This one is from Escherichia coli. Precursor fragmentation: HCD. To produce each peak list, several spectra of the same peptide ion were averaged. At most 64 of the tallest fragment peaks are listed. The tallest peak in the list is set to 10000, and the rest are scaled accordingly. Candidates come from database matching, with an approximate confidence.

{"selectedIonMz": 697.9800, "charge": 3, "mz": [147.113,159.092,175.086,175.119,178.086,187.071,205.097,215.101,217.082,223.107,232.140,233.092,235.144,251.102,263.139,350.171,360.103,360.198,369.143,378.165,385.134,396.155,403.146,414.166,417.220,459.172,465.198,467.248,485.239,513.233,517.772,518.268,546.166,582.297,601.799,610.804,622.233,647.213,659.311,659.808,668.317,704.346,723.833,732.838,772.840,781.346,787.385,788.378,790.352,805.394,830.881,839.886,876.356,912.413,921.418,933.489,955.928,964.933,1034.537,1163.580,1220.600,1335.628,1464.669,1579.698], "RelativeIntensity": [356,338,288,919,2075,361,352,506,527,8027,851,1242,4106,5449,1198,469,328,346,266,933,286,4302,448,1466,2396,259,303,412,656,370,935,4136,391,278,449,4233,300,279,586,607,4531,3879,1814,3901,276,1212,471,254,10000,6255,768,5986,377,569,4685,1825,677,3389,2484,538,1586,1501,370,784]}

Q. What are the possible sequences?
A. {"YSYVDEN[+0.9840]GETKTWTGQGR": "secure, 99%"}

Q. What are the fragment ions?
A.
175.119: y1
232.140: y2
360.198: y3
417.220: y4
518.268: y5
704.346: y6
805.394: y7
933.489: y8
467.248: y8 2+
1034.537: y9
517.772: y9 2+
1163.580: y10
582.297: y10 2+
1220.600: y11
610.804: y11 2+
1335.628: y12
668.317: y12 2+
1464.669: y13
732.838: y13 2+
1579.698: y14
790.352: y14 2+
839.886: y15 2+
921.418: y16 2+
964.933: y17 2+
251.102: b2
414.166: b3
513.233: b4
787.385: y7-H2O
601.799: y11-H2O 2+
659.311: y12-H2O 2+
659.808: y12-NH3 2+
723.833: y13-H2O 2+
781.346: y14-H2O 2+
830.881: y15-H2O 2+
912.413: y16-H2O 2+
955.928: y17-H2O 2+
233.092: b2-H2O
396.155: b3-H2O
223.107: a2
485.239: a4
187.071: internal-GE
215.101: internal-VD
235.144: internal-YV-CO
263.139: internal-YV
350.171: internal-SYV
360.103: internal-DEN[+0.9840]
378.165: internal-YVD
403.146: internal-N[+0.9840]GET
459.172: internal-VDEN[+0.9840]
465.198: internal-SYVD
159.092: imm. W
788.378: y7-H2O isotope

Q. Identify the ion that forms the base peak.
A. Peak m/z 790.352 -> y14 2+: the last 14 residues (DENGETKTWTGQGR), charge 2+.

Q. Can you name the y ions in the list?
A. y1, y2, y3, y4, y5, y6, y7, y8, y9, y10, y11, y12, y13, y14, y15, y16 and y17.

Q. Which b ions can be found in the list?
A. b2, b3 and b4.

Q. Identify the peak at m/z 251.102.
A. m/z 251.102: b2, the first 2 residues (YS), charge 1+.